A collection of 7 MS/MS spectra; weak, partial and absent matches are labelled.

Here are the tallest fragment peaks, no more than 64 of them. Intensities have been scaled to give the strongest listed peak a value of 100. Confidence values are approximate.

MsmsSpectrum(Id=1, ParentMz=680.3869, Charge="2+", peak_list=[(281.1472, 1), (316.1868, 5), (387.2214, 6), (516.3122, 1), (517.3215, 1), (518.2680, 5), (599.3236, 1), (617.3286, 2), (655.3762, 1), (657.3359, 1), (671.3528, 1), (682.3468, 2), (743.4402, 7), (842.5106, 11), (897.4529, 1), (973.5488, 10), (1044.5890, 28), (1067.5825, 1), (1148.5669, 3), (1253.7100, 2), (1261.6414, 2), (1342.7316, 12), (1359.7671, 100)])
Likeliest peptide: TK(hib)AMVNLQIQK - 0.90
Molecular formula: C59H106N16O18S
Error: +0.1 ppm
Matched intensity: 87%
Protein: CDGSH iron-sulfur domain-containing protein 1 (Cisd1, Q91WS0)
Assigned peaks: 316.1868 b2+ | 387.2214 b3+ | 516.3122 y4+ | 518.2680 b4+ | 599.3236 b5-H2O+ | 617.3286 b5+ | 743.4402 y6+ | 842.5106 y7+ | 973.5488 y8+ | 1044.5890 y9+ | 1067.5825 b9-H2O+ | 1359.7671 precursor+

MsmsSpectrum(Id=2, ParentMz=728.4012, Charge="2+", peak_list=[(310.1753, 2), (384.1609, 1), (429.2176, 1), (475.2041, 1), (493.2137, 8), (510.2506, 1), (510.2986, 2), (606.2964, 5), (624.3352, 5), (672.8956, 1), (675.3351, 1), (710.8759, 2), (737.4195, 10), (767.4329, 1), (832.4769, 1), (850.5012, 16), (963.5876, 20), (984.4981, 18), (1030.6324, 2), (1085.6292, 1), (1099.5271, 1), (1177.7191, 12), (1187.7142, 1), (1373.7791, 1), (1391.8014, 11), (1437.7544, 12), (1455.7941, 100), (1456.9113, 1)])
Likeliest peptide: M(ox)MK(hib)LIINSLYK - 0.50 or MM(ox)K(hib)LIINSLYK - 0.40
The peaks do not settle the modification site.
Protein: Endoplasmin (Hsp90b1, P08113)
Assigned peaks under the best match: 310.1753 y2+ | 429.2176 b3-CH4SO+ | 475.2041 b3-H2O+ | 493.2137 b3+ | 510.2986 y4+ | 606.2964 b4+ | 624.3352 y5+ | 737.4195 y6+ | 832.4769 b6+ | 850.5012 y7+ | 963.5876 y8+ | 1177.7191 y9+ | 1455.7941 precursor+

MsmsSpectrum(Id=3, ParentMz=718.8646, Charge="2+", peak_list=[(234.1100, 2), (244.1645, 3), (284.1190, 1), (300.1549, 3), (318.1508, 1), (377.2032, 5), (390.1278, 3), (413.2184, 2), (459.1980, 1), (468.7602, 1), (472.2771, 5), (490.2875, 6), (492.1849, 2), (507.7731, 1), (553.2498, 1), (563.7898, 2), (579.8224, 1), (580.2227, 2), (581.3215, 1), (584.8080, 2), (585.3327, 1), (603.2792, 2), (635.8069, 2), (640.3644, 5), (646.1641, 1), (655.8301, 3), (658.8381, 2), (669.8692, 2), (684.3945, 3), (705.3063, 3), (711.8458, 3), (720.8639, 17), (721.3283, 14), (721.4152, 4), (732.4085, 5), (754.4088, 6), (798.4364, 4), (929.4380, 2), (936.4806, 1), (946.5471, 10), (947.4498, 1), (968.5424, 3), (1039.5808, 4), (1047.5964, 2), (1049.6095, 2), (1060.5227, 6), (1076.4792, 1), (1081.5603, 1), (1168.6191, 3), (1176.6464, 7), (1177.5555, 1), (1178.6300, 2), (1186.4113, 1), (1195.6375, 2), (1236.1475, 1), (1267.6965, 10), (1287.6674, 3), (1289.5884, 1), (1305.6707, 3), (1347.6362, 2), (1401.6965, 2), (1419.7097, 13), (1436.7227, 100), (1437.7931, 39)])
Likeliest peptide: MEETK(hib)ELITEK - 0.90
Molecular formula: C61H105N13O24S
Error: +2.1 ppm
Matched intensity: 47%
Protein: Protein FAM210A (Fam210a, Q8BGY7)
Assigned peaks: 377.2032 y3+ | 390.1278 b3+ | 472.2771 y4-H2O+ | 490.2875 y4+ | 579.8224 y9-H2O++ | 705.3063 b5+ | 732.4085 y6+ | 929.4380 b7-H2O+ | 946.5471 y7+ | 947.4498 b7+ | 1047.5964 y8+ | 1060.5227 b8+ | 1176.6464 y9+ | 1287.6674 y10-H2O+ | 1305.6707 y10+ | 1436.7227 precursor+

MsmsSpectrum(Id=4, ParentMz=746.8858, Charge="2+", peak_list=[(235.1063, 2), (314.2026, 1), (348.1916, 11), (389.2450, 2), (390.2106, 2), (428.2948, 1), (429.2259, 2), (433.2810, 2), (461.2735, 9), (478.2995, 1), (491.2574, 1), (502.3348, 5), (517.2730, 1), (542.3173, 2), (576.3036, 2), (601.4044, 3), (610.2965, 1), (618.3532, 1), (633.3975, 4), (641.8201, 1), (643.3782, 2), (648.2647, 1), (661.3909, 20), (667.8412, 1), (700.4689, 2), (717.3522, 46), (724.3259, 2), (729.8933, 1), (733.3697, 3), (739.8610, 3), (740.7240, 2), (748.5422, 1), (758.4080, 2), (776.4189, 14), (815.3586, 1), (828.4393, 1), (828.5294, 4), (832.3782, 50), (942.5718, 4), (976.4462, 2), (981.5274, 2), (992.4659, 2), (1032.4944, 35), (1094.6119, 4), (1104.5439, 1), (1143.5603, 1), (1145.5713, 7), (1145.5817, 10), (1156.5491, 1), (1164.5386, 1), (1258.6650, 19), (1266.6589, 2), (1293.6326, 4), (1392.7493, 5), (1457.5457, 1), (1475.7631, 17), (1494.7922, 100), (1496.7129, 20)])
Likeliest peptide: SFLLK(lac)DPETSQR - 0.90
Molecular formula: C65H105N17O23
Error: +0.1 ppm
Matched intensity: 52%
Protein: Serine hydroxymethyltransferase, mitochondrial (Shmt2, Q9CZN7)
Assigned peaks: 235.1063 b2+ | 348.1916 b3+ | 390.2106 y3+ | 433.2810 a4+ | 461.2735 b4+ | 491.2574 y4+ | 542.3173 int(LLK(lac)D) | 633.3975 a5+ | 643.3782 b5-H2O+ | 661.3909 b5+ | 717.3522 y6+ | 758.4080 b6-H2O+ | 776.4189 b6+ | 815.3586 y7-NH3+ | 832.3782 y7+ | 1032.4944 y8+ | 1145.5817 y9+ | 1258.6650 y10+

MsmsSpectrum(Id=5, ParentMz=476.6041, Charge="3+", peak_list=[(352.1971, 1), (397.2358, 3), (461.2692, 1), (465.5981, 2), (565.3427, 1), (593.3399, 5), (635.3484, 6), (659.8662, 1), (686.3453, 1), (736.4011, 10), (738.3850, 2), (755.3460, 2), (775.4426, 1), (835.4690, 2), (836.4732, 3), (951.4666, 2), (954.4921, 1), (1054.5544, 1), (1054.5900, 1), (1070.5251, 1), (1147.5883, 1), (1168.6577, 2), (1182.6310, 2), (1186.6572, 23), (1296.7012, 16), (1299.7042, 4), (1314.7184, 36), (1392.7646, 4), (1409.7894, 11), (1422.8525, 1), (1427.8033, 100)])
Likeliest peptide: IQK(hib)HVTFNQVK - 0.85 or none of these - 0.15
Molecular formula: C65H106N18O18
Error: -1.9 ppm
Matched intensity: 84%
Protein: Tryptophan--tRNA ligase, cytoplasmic (Wars1, P32921)
Assigned peaks: 352.1971 int(K(hib)H) | 397.2358 b6++ | 565.3427 a4+ | 593.3399 b4+ | 635.3484 y5+ | 736.4011 y6+ | 775.4426 b6-H2O+ | 835.4690 y7+ | 1054.5544 b8+ | 1168.6577 y9-H2O+ | 1182.6310 b9+ | 1186.6572 y9+ | 1296.7012 y10-H2O+ | 1314.7184 y10+ | 1427.8033 precursor+

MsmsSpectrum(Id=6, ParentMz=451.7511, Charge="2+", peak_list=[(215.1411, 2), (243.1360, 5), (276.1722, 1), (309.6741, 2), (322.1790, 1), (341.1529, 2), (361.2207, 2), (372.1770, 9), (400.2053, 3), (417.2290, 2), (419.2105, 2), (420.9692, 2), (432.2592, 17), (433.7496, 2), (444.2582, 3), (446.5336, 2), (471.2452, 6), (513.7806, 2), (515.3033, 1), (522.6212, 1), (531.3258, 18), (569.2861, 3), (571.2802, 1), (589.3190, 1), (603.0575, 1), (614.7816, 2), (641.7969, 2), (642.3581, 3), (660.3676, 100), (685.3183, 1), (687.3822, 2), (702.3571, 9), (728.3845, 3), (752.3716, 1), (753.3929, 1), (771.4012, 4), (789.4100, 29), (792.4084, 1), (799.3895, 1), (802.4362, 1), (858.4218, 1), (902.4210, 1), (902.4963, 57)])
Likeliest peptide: LEEVAK(cm)R - 0.60 or LEEVERK - 0.10 or none of these - 0.30
Another sequence also explains some of the peaks.
Assigned peaks under the best match: 215.1411 a2+ | 243.1360 b2+ | 322.1790 y5-NH3++ | 361.2207 y2+ | 372.1770 b3+ | 432.2592 y3+ | 471.2452 b4+ | 531.3258 y4+ | 642.3581 y5-H2O+ | 660.3676 y5+ | 728.3845 b6+ | 771.4012 y6-H2O+ | 789.4100 y6+ | 902.4963 precursor+

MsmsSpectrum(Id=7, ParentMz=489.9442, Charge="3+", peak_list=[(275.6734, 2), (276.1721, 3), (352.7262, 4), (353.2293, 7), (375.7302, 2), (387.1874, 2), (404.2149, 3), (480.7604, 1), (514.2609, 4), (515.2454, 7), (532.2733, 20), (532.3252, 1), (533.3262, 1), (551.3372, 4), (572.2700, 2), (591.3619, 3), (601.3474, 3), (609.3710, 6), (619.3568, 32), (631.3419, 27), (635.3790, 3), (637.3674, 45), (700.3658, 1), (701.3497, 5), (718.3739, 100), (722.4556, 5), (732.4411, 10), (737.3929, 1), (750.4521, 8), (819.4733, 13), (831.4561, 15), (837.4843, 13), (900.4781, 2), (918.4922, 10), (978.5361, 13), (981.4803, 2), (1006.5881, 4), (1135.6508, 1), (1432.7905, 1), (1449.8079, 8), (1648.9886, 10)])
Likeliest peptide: HVVK(hib)SISVQQEK - 0.90
Molecular formula: C64H110N18O21
Error: +1.0 ppm
Matched intensity: 82%
Protein: ATP synthase peripheral stalk subunit b, mitochondrial (Atp5pb, Q9CQQ7)
Assigned peaks: 275.6734 b4++ | 375.7302 b6++ | 387.1874 y3-NH3+ | 404.2149 y3+ | 514.2609 y4-H2O+ | 515.2454 y4-NH3+ | 532.2733 y4+ | 532.3252 b4-H2O+ | 609.3710 a5+ | 619.3568 b5-H2O+ | 631.3419 y5+ | 637.3674 b5+ | 700.3658 y6-H2O+ | 701.3497 y6-NH3+ | 718.3739 y6+ | 722.4556 a6+ | 732.4411 b6-H2O+ | 750.4521 b6+ | 819.4733 b7-H2O+ | 831.4561 y7+ | 837.4843 b7+ | 900.4781 y8-H2O+ | 918.4922 y8+

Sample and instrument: The sample originates from Mus musculus. The sample was digested using trypsin. The instrument in this experiment was timsTOF Pro. Fragments with a clear isotope pattern were recalculated as singly charged ions.